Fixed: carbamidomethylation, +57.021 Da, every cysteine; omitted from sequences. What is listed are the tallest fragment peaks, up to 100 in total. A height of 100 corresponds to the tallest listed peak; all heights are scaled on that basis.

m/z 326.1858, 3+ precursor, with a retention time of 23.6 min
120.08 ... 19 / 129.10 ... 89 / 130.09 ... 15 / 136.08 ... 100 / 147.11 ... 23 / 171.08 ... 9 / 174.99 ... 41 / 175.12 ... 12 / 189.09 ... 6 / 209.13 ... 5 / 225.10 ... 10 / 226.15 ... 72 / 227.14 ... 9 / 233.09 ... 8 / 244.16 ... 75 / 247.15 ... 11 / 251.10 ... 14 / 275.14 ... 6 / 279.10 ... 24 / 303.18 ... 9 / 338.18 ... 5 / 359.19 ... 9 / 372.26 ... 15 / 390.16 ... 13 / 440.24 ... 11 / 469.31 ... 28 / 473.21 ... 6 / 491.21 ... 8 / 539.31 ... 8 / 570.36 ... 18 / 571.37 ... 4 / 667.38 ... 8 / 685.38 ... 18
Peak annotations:
| m/z | ion |
|---|---|
| 147.11 | y1 +K |
| 244.16 | y2 +P |
| 372.26 | y3 +K |
| 469.31 | y4 +P |
| 570.36 | y5 +T |
| 685.38 | y6 +D |
| 129.10 | y1-18 |
| 130.09 | y1-17 |
| 226.15 | y2-18 |
| 227.14 | y2-17 |
| 667.38 | y6-18 |
| 275.14 | b2-17 |
| 390.16 | b3-17 |
| 491.21 | b4-17 |
| 251.10 | internal YD-28 |
| 279.10 | internal YD |
| 136.08 | imm(Y) |
Putative peptide: KYDTPKPK
Match probability: 99%
Not ruled out: none
Modified residues: none
Formula: C45H73N11O13
Precursor mass error: -3.4 ppm
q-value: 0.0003
Precursor neutral mass: 975.536 Da
Residues whose order the peaks leave open: K1-Y2

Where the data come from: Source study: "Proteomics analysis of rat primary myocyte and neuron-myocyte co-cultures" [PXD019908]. Taxonomy: Rattus norvegicus. Experimental condition: material: neonatal cardiomyocyte and sympathetic neuron co-culture cells; treatment: co-culture with sympathetic stellate neurons. Proteolysis was carried out with trypsin. Note that the instrument was Q Exactive.